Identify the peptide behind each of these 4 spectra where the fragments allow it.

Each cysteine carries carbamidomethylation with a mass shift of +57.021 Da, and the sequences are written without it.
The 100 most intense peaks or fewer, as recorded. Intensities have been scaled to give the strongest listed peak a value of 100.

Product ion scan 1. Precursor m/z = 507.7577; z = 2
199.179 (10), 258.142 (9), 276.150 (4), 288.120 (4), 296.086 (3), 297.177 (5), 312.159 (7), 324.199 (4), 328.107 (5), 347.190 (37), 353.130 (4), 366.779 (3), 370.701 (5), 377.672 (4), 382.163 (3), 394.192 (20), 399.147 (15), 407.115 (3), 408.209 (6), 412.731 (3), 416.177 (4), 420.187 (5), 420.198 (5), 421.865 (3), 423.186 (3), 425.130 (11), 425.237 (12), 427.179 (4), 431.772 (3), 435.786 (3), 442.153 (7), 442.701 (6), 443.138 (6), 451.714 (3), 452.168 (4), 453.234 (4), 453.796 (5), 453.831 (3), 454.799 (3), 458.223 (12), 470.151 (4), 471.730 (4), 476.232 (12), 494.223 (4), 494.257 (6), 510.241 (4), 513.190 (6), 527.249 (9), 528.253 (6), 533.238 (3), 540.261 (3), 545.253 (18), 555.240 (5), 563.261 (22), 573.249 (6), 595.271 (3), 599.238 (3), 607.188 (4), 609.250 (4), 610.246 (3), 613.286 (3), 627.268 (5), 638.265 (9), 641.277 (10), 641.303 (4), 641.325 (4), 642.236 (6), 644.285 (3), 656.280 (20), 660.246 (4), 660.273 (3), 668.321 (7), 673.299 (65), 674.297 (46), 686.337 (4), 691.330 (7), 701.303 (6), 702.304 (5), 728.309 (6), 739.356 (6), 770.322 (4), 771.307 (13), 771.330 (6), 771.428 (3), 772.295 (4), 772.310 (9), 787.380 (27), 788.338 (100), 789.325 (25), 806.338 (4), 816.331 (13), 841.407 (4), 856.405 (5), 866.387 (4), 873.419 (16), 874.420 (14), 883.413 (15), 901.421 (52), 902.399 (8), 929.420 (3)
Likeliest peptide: ILDQS(-h2o)EAEK
Assignment confidence: 55%
Other contenders: ILDQSE(-h2o)AEK (30%)
Annotated peaks (best match): [(199.179, "a2"), (258.142, "y2-18"), (276.150, "y2"), (347.190, "y3"), (399.147, "internal S(-h2o)EAE"), (442.153, "internal DQS(-h2o)E"), (442.701, "y8-17^2"), (453.234, "b4-17"), (458.223, "y4-18"), (476.232, "y4"), (545.253, "y5"), (656.280, "y6-17"), (668.321, "b6"), (739.356, "b7"), (770.322, "y7-18"), (771.307, "y7-17"), (788.338, "y7"), (883.413, "y8-18"), (901.421, "y8")]

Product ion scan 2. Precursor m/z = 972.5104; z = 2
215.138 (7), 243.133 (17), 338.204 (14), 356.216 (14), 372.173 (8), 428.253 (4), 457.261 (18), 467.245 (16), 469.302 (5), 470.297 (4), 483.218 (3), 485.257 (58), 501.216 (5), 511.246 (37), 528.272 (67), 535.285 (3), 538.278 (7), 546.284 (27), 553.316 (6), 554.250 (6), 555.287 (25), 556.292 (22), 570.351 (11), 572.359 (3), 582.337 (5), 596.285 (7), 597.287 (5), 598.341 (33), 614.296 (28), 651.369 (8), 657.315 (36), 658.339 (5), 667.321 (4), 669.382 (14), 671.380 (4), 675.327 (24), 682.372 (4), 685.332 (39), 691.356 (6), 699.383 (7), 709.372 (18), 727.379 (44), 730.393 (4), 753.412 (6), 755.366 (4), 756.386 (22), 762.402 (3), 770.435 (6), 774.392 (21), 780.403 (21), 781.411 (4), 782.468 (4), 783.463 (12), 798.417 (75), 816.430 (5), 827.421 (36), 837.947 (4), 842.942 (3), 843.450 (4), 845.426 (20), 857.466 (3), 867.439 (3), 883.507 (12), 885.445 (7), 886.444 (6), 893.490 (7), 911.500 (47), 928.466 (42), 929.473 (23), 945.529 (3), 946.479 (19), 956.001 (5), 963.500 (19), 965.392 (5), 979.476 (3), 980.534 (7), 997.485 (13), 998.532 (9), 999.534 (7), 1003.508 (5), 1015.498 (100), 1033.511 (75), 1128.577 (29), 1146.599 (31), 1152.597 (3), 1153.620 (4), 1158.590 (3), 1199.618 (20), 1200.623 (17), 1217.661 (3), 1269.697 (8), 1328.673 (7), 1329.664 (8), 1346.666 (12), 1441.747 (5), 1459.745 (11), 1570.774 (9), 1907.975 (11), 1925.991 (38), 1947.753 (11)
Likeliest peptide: ELLELEALSTAVEST(-h2o)GTAK
Assignment confidence: 30%
Other contenders: ELLELEALSTAVESTGT(-h2o)AK (25%); ELLELEALSTAVES(-h2o)TGTAK (15%)
Annotated peaks (best match): [(215.138, "a2"), (243.133, "b2"), (338.204, "b3-18"), (356.216, "b3"), (372.173, "internal ELE"), (457.261, "a4"), (467.245, "b4-18"), (469.302, "internal LLEL"), (485.257, "b4"), (528.272, "y6-18"), (546.284, "y6"), (598.341, "b5"), (657.315, "y7-18"), (675.327, "y7"), (699.383, "a6"), (709.372, "b6-18"), (727.379, "b6"), (730.393, "y15^2"), (756.386, "y8-18"), (774.392, "y8"), (780.403, "b7-18"), (781.411, "b7-18+i"), (798.417, "b7"), (827.421, "y9-18"), (842.942, "y17-17^2"), (843.450, "y17-17^2+i"), (845.426, "y9"), (883.507, "a8"), (893.490, "b8-18"), (911.500, "b8"), (928.466, "y10-18"), (929.473, "y10-18+i"), (946.479, "y10"), (963.500, "prec-18^2"), (980.534, "b9-18"), (998.532, "b9"), (999.534, "b9+i"), (1015.498, "y11-18"), (1033.511, "y11"), (1128.577, "y12-18"), (1146.599, "y12"), (1152.597, "b11-18"), (1199.618, "y13-18"), (1200.623, "y13-18+i"), (1269.697, "b12"), (1328.673, "y14-18"), (1329.664, "y14-17"), (1346.666, "y14"), (1441.747, "y15-18"), (1459.745, "y15"), (1570.774, "y16-18")]

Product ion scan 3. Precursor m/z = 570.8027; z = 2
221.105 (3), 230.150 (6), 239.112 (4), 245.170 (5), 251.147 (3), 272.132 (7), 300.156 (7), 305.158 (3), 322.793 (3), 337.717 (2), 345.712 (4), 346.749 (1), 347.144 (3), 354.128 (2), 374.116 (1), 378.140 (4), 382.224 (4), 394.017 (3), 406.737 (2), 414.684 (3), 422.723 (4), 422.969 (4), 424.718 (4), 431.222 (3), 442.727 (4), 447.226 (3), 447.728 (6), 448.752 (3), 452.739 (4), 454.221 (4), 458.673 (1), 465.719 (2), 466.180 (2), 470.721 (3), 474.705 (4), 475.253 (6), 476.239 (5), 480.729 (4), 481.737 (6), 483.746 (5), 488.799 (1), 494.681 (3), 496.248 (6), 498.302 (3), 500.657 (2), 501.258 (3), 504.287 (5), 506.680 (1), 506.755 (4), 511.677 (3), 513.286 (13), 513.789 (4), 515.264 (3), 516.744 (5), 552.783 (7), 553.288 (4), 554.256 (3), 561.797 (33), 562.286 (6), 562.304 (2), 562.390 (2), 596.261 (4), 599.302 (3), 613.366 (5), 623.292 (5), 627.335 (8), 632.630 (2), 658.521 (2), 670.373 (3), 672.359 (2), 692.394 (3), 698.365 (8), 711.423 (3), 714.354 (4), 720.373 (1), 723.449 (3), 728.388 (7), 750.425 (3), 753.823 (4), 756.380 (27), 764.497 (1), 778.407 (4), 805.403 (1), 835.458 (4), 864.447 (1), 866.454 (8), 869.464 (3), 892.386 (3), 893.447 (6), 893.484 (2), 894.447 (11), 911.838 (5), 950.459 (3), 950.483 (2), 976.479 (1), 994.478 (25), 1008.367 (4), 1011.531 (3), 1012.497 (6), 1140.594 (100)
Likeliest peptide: DRLLEEHTK
Assignment confidence: 99%
Annotated peaks: [(230.150, "y2-18"), (272.132, "b2"), (447.226, "b7^2"), (496.248, "y4-18"), (498.302, "b4"), (504.287, "y8-18^2"), (513.286, "y8^2"), (513.789, "y8^2+i"), (561.797, "prec-18^2"), (562.286, "prec-17^2"), (627.335, "b5"), (728.388, "a6"), (756.380, "b6"), (869.464, "y7"), (893.447, "b7"), (976.479, "b8-18"), (994.478, "b8"), (1140.594, "prec")]

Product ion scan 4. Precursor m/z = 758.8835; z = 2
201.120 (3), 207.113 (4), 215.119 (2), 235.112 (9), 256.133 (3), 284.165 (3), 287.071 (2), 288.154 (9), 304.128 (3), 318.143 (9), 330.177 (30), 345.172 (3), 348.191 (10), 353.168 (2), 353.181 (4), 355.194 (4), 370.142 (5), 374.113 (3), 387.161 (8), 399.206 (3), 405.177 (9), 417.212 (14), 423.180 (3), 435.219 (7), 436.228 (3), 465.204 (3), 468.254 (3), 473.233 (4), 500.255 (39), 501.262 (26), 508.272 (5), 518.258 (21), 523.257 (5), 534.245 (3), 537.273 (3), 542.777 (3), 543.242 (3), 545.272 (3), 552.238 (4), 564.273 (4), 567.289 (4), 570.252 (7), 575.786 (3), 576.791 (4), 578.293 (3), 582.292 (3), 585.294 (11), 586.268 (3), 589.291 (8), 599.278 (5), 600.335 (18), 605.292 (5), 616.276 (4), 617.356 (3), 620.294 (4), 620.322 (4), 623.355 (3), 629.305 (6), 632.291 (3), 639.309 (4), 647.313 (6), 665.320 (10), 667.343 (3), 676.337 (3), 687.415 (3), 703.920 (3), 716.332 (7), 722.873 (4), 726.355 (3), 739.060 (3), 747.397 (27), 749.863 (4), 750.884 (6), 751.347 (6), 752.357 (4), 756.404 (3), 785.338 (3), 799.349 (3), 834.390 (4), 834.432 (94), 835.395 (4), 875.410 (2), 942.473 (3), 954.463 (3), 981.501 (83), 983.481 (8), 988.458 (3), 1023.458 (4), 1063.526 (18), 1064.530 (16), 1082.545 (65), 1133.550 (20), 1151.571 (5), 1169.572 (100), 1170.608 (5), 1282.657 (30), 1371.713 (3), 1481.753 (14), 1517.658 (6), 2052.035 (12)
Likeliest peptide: FSISTFSFVD(-h2o)SVAK
Assignment confidence: 65%
Other contenders: FSISTFSFVDS(-h2o)VAK (25%)
Annotated peaks (best match): [(201.120, "y2-17"), (207.113, "a2"), (235.112, "b2"), (288.154, "internal SIS"), (330.177, "b3-18"), (348.191, "b3"), (417.212, "b4-18"), (435.219, "b4"), (518.258, "b5-18"), (576.791, "y11-17^2"), (585.294, "y11^2"), (600.335, "y6"), (665.320, "b6-18"), (676.337, "y13-18^2"), (747.397, "y7"), (834.432, "y8"), (981.501, "y9"), (1082.545, "y10"), (1151.571, "y11-18"), (1169.572, "y11"), (1282.657, "y12")]

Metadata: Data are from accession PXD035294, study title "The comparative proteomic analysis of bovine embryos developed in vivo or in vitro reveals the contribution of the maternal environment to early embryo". Taxon: Bos taurus. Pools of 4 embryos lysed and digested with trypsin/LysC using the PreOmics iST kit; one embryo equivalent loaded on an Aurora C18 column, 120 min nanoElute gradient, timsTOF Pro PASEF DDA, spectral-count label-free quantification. The peptides come from proteins digested with trypsin. Spectra were acquired on timsTOF.